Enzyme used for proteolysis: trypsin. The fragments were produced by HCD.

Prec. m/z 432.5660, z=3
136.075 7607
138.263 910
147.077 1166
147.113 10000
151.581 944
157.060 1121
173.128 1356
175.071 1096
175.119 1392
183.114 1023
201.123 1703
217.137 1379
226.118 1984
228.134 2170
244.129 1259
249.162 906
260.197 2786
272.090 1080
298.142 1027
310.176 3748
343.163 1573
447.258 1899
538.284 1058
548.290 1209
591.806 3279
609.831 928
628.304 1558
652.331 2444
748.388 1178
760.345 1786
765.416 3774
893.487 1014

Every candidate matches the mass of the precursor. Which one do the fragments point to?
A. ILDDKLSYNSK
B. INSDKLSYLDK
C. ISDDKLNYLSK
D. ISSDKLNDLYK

D fits best. Matched b and y ions by option: 2 for A, 4 for B, 4 for C and 9 for D.

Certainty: 0.99
Ions assigned: 147.113 = y1; 310.176 = y2; 538.284 = y4; 652.331 = y5; 765.416 = y6; 447.258 = y7++; 548.290 = y9++; 591.806 = y10++; 201.123 = b2; 147.077 = y2-NH3++; 748.388 = y6-NH3; 183.114 = b2-H2O; 173.128 = a2; 157.060 = internal-SS-H2O; 175.071 = internal-SS; 228.134 = internal-LN; 244.129 = internal-DK; 343.163 = internal-LND; 136.075 = imm(Y)